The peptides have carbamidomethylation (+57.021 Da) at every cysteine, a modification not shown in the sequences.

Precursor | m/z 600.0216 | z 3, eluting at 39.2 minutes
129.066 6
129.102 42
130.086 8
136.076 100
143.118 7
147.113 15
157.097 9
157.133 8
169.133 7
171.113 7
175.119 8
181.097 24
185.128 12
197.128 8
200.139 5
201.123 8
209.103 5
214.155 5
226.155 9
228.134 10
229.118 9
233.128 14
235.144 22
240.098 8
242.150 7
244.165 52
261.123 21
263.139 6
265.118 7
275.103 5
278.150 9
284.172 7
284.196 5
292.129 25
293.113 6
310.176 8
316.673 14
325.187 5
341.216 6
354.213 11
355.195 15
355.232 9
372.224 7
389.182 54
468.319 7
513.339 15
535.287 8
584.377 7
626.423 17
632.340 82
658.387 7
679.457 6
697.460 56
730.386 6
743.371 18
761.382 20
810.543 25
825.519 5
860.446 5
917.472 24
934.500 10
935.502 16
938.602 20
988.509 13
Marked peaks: 129.066 int AG, 129.102 y1-H2O, 130.086 y1-NH3, 136.076 immonium Y, 143.118 int LG-CO, 147.113 y1, 157.097 int GV, 157.133 int LA-CO, 171.113 int LG, 185.128 int LA, 201.123 int VE-CO, 226.155 y2-H2O, 228.134 int AGV, 229.118 int VE, 233.128 int PY-CO, 242.150 int IAG, 244.165 y2, 261.123 int PY, 284.196 int LGI, 292.129 int YQ, 316.673 y5++, 341.216 int IAGV, 354.213 y3-H2O, 355.195 y3-NH3, 355.232 int GILA, 372.224 y3, 389.182 int PYQ, 513.339 b5, 535.287 y4, 626.423 b6, 632.340 y5, 697.460 b7, 743.371 y6-H2O, 761.382 y6, 810.543 b8, 860.446 y7, 917.472 y8, 938.602 b10, 988.509 y9
What it could be:
1. KTLGILAIAGVEPYQPK, probability 99%
Calculated monoisotopic mass: 1797.0400 Da
Share of listed intensity explained: 79%
Backbone bonds with an ion: 12 of 16
Protein: RNA polymerase-binding transcription factor DksA (dksA, B6ELD7)
Protein positions: 15-31
Taxon: Aliivibrio salmonicida
Observed mass: 1797.043 Da

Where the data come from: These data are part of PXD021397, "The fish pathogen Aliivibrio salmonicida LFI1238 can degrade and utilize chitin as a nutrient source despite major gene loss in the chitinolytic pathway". Source organism: Aliivibrio salmonicida LFI1238. Conditions of this sample: strain: LFI1238; medium: minimal medium with 1% beta-chitin as sole carbon source; time: mid-exponential phase. The digest was prepared with trypsin. Run on Q Exactive, fragmented with HCD.